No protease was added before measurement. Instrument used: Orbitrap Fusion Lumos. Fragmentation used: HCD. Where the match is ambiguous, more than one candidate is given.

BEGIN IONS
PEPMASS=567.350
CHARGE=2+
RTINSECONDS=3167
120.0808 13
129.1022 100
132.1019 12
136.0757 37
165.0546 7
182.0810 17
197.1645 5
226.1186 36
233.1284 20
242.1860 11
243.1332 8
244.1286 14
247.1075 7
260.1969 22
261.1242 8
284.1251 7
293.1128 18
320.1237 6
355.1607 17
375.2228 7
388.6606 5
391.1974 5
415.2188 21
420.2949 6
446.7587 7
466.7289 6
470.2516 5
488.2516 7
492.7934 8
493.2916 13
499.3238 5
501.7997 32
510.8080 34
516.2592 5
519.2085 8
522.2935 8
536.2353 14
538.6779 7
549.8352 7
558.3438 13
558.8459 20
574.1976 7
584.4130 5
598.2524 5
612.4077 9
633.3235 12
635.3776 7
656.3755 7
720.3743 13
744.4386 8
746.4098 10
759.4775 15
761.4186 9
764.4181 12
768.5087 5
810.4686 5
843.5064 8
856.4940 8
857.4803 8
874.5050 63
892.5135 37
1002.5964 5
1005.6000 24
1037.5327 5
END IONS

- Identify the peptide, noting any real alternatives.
  KLKEIFDKI
Confidence: almost certain

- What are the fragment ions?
  120.0808: imm. F
132.1019: y1
242.1860: b2
243.1332: int. EI
244.1286: int. DK
260.1969: y2
375.2228: y3
391.1974: int. FDK
446.7587: y7^2
492.7934: b8-H2O^2
493.2916: b8-NH3^2
499.3238: b4
501.7997: b8^2
522.2935: y4
558.3438: precursor-H2O^2
584.4130: a5
612.4077: b5
635.3776: y5
746.4098: y6-H2O
759.4775: b6
764.4181: y6
856.4940: b7-H2O
857.4803: b7-NH3
874.5050: b7
892.5135: y7
1002.5964: b8
1005.6000: y8